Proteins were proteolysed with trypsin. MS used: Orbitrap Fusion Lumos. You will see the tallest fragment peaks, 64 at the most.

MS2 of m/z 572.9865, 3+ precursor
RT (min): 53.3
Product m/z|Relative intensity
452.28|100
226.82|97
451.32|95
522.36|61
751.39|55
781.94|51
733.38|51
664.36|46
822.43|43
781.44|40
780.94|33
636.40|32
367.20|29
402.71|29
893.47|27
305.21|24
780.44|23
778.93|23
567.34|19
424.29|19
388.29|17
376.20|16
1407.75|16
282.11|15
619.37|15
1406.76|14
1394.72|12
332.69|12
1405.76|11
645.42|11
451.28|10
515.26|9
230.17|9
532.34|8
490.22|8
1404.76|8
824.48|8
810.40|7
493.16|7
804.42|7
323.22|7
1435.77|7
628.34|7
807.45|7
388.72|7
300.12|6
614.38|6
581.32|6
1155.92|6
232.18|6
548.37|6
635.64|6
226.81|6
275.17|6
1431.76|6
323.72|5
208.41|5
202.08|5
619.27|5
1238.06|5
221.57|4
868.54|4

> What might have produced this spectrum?
[TMTpro]-FPDSAATSNAK[TMTpro]
Conf.: 99%
Other candidates: none

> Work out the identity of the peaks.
[(452.28, "b1"), (451.32, "y1"), (522.36, "y2"), (751.39, "b4"), (733.38, "b4-H2O"), (664.36, "b3"), (822.43, "b5"), (636.40, "y3"), (893.47, "b6"), (305.21, "tag ion"), (424.29, "a1"), (282.11, "int(PDS-H2O)"), (619.37, "y3-NH3"), (824.48, "y5"), (804.42, "b5-H2O"), (807.45, "y5-NH3"), (300.12, "int(PDS)"), (202.08, "int(SN)")]